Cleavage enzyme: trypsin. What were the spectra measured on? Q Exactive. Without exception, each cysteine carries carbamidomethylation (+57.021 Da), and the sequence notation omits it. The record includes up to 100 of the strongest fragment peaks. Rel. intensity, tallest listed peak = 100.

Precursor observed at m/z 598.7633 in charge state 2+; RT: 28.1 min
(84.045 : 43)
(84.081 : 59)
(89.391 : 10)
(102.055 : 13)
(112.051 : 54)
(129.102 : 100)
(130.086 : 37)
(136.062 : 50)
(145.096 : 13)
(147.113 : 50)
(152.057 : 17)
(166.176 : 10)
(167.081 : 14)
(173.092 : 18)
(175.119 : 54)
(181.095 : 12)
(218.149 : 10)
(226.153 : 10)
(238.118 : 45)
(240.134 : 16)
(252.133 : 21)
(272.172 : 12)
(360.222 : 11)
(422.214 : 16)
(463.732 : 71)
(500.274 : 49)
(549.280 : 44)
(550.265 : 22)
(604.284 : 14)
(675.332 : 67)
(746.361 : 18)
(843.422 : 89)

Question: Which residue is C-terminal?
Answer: Lysine [K].

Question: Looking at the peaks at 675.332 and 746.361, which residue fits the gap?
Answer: The gap equals 71.029 and corresponds to alanine (A), which has a residue mass of 71.037.

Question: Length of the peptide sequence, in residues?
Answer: 12 amino acid residues.

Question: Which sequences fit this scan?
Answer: ATT(ph)PAAEDAAAK
Match confidence: confident

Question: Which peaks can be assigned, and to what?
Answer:
* 84.045 = E-H2O immonium
* 84.081 = K-NH3 immonium
* 102.055 = E immonium
* 129.102 = y1-H2O
* 130.086 = y1-NH3
* 145.096 = a2
* 147.113 = y1
* 173.092 = b2
* 218.149 = y2
* 240.134 = int(PAA)
* 360.222 = y4
* 422.214 = y9^2
* 463.732 = y10-H3PO4^2
* 604.284 = y6
* 675.332 = y7
* 746.361 = y8
* 843.422 = y9

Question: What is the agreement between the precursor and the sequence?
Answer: The calculated m/z equals 598.7634; accordingly, the error equals -0.1 ppm.

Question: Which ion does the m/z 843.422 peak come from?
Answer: The ion at m/z 843.422 is y9, corresponding to the last 9 residues (PAAEDAAAK), charge 1+.